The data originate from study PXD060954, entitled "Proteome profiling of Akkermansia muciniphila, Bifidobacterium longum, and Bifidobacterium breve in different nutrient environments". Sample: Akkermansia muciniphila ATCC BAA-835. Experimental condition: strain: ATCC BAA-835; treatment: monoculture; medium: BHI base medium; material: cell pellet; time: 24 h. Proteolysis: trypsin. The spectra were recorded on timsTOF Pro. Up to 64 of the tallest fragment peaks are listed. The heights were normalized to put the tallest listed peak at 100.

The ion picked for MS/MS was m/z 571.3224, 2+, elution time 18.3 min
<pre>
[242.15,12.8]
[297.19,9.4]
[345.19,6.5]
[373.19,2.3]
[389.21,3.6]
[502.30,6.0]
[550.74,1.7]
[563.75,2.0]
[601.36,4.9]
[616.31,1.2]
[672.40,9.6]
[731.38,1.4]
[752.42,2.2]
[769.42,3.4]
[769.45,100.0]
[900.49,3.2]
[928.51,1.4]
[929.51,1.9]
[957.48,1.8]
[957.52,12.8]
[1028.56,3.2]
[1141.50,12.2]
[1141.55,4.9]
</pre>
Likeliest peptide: LAGMPAVIVDR [0.99]
Calculated monoisotopic mass: 1140.6325 Da; Mass error: -2.0 ppm; Bond coverage: 8 of 10; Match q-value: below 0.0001; From protein: DNA mismatch repair protein MutS (mutS, B2UMX9); Residues: 765-775; Observed mass: 1140.630 Da
Fragment matches: 389.21 y3, 502.30 y4, 601.36 y5, 672.40 y6, 769.45 y7, 900.49 y8, 957.52 y9, 1028.56 y10, 242.15 b3, 373.19 b4, 752.42 y7-NH3, 345.19 a4